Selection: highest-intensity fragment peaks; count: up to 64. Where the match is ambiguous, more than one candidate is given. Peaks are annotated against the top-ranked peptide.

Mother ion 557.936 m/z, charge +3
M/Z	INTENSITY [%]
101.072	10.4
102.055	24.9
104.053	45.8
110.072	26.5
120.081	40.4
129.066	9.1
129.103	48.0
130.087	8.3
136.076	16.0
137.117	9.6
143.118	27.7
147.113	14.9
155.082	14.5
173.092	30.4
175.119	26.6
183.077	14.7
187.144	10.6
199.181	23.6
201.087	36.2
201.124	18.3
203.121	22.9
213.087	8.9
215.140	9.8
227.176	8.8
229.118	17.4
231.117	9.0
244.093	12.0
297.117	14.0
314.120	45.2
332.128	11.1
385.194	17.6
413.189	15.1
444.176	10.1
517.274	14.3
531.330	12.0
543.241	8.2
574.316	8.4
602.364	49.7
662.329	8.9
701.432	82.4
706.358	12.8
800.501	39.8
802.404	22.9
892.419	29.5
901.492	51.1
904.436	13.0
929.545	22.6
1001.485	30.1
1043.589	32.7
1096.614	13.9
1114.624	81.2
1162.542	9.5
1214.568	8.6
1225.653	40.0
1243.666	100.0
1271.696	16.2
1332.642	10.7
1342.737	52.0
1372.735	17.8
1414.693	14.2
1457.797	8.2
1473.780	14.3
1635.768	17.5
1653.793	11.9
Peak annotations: y5 (706.358), y9 (1214.568), y11 +SL (1414.693), b10-H2O (1162.542), a1 (102.055), imm. Q (101.072), imm. H (110.072), imm. F (120.081)
Hits: {"EQSLHSFHTLFC[+57.0215]R[+10.0083]": "20%", "EALGEDDPQAGEALGAK with an M+1 precursor": "15%"}
More than one peptide fits the precursor and some of the fragments.
Observed mass: 1670.786 Da

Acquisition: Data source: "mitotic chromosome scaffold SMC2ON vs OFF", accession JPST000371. Sample: Gallus gallus. Conditions of this sample: material: mitotic chromosome scaffold; silac mix: SMC2 on versus SMC2 off. The digestion used trypsin. Instrument: LTQ Orbitrap Velos.